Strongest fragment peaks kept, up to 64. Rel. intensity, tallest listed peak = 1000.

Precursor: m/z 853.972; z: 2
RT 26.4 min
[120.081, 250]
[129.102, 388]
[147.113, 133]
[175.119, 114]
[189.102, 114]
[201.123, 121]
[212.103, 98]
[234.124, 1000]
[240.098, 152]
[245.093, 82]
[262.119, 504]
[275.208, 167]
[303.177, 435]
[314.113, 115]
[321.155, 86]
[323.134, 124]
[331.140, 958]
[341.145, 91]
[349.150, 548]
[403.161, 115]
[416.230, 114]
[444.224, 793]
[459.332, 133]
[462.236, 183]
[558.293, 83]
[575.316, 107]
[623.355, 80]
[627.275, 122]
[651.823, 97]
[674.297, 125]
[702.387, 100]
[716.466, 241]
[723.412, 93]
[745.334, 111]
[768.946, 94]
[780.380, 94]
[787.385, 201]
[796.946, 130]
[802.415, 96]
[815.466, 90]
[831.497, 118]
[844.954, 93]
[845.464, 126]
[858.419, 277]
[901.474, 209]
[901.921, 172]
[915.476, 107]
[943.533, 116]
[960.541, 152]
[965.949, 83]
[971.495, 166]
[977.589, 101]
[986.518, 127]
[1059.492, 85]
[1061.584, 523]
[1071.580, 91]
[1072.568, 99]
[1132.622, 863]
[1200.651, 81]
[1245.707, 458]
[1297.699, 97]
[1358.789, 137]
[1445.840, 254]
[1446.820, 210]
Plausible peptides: {"[Carbamidomethyl]-GFSLLATEDKEALKK": "75%"}
Fragment assignments: 120.081 imm. F | 129.102 y1-H2O | 147.113 y1 | 201.123 internal SL | 234.124 a2 | 262.119 b2 | 275.208 y2 | 321.155 a3 | 331.140 b3-H2O | 349.150 b3 | 444.224 b4-H2O | 459.332 y4 | 462.236 b4 | 558.293 y10-NH3(2+) | 575.316 b5 | 623.355 y11(2+) | 651.823 b12-NH3(2+) | 716.466 y6 | 723.412 y13(2+) | 796.946 y14(2+) | 831.497 y7 | 844.954 precursor-H2O(2+) | 845.464 precursor-NH3(2+) | 960.541 y8 | 1061.584 y9 | 1132.622 y10 | 1245.707 y11 | 1358.789 y12 | 1445.840 y13

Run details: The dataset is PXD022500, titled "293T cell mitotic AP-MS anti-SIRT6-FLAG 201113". The sample material stems from Homo sapiens. Recorded for this sample: strain: HEK293T; material: cells; treatment: paclitaxel (mitotic arrest); time: mitosis; medium: DMEM with 10% fetal bovine serum; extract: anti-FLAG immunoprecipitation, in-gel digest. Protease: trypsin. Peptides were fragmented with HCD and the spectra were recorded on Q Exactive HF.